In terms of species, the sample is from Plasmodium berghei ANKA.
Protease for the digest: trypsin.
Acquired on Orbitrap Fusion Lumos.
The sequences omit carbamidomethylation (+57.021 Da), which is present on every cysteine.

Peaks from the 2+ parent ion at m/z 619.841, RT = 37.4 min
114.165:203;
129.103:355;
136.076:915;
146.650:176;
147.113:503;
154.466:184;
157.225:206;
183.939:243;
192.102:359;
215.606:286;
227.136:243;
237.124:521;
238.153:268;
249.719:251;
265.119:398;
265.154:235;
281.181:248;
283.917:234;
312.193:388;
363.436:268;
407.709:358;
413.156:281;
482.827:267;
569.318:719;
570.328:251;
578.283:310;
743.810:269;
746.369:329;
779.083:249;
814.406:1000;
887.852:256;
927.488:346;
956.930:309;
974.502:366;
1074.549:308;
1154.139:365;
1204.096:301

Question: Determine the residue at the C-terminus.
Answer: K = lysine.

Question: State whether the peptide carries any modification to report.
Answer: Modifications to report: none.

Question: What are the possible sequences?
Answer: TPLLHVDQTSK
Assignment confidence: 0.99

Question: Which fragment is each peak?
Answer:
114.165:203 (?);
129.103:355 (y1-H2O);
136.076:915 (?);
146.650:176 (?);
147.113:503 (y1);
154.466:184 (?);
157.225:206 (?);
183.939:243 (?);
192.102:359 (?);
215.606:286 (?);
227.136:243 (?);
237.124:521 (?);
238.153:268 (?);
249.719:251 (?);
265.119:398 (?);
265.154:235 (?);
281.181:248 (?);
283.917:234 (?);
312.193:388 (b3);
363.436:268 (?);
407.709:358 (y7^2);
413.156:281 (?);
482.827:267 (?);
569.318:719 (y10^2);
570.328:251 (?);
578.283:310 (y5);
743.810:269 (?);
746.369:329 (?);
779.083:249 (?);
814.406:1000 (y7);
887.852:256 (?);
927.488:346 (y8);
956.930:309 (?);
974.502:366 (?);
1074.549:308 (?);
1154.139:365 (?);
1204.096:301 (?)